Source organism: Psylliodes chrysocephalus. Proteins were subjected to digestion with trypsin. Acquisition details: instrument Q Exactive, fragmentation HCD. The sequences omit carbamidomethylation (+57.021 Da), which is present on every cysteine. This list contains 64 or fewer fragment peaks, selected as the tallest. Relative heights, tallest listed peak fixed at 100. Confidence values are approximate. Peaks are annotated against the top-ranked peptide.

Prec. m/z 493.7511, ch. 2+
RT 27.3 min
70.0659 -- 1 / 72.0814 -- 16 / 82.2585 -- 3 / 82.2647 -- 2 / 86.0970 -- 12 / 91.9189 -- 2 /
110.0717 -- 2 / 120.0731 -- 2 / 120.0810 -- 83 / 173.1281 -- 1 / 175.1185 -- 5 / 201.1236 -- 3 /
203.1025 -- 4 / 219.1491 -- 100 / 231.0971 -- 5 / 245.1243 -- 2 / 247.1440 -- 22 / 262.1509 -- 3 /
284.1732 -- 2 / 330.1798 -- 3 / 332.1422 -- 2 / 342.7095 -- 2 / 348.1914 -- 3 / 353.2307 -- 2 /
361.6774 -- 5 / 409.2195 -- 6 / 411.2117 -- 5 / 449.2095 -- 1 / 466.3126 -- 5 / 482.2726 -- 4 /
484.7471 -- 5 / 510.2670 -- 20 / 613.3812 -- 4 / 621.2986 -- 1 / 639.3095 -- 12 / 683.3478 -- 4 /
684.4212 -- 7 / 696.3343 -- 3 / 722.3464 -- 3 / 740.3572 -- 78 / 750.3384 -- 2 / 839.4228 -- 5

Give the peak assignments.
y(1) +R = 175.1185, y(2) +S = 262.1509, y(3) +F = 409.2195, y(4) +T = 510.2670, y(5) +E = 639.3095, y(6) +T = 740.3572, y(7) +V = 839.4228, b(2) +FV = 247.1440, b(3) +T = 348.1914, y(2)-NH3 = 245.1243, y(5)-H2O = 621.2986, y(6)-H2O = 722.3464, y(6)-H2O++ = 361.6774, y(7)-H2O++ = 411.2117, b(3)-H2O = 330.1798, a(2) = 219.1491, prec-H2O++ = 484.7471, int(VT-CO) = 173.1281, int(VT) = 201.1236, int(TE-CO) = 203.1025, int(TE) = 231.0971, int(TET) = 332.1422, Imm-V = 72.0814, Imm-F = 120.0810

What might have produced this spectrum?
FVTETFSR
Estimated probability: 0.99
Other contenders: n/a
Likely also present: RPVIFALSNPTHK, 3+, precursor 493.95. Ions: y(2) = 284.1732, b(3) = 353.2307, b(4) = 466.3126, y(4) = 482.2726, b(5) = 613.3812, y(6) = 683.3478, b(6) = 684.4212